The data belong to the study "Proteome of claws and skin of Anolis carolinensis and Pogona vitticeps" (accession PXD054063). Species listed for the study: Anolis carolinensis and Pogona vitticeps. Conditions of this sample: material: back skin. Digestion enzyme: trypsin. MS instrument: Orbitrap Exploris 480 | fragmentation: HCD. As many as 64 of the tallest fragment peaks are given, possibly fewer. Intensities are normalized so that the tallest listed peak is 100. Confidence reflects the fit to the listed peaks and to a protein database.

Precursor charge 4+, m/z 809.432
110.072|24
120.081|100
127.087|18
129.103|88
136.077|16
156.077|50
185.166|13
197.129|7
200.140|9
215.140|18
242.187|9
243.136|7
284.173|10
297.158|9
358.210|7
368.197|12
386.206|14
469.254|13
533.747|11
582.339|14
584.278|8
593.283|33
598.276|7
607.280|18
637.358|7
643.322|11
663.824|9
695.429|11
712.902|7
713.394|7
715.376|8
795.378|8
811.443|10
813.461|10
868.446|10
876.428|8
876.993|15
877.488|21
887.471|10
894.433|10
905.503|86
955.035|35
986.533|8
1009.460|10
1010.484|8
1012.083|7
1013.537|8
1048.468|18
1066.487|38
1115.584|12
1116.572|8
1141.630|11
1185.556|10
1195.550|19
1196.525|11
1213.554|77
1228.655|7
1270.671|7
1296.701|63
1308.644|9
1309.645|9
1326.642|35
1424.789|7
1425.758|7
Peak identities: 110.072 = immonium H, 120.081 = immonium F, 156.077 = y1, 200.140 = internal AK, 215.140 = a2, 242.187 = internal LK, 243.136 = b2, 284.173 = y2, 469.254 = y4, 533.747 = b10²⁺, 582.339 = y5, 598.276 = b11-H2O²⁺, 607.280 = b11²⁺, 663.824 = b12²⁺, 695.429 = y6, 712.902 = y12²⁺, 876.428 = b8-H2O, 876.993 = y16²⁺, 877.488 = y16²⁺ 13C, 894.433 = b8, 905.503 = y17²⁺, 955.035 = y18²⁺, 1009.460 = b9, 1048.468 = b10-H2O, 1066.487 = b10, 1185.556 = a11, 1195.550 = b11-H2O, 1196.525 = b11-NH3, 1213.554 = b11, 1296.701 = y11, 1326.642 = b12, 1424.789 = y12
Best match: ELATQHDVDGFLVGGASLKPEFIDIINAKH
Match confidence: 99%
PTMs: none
Calculated monoisotopic mass: 3233.6721 Da
Cleavages seen: 15 of 29
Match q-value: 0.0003
Species: Pogona vitticeps
Precursor neutral mass: 3233.699 Da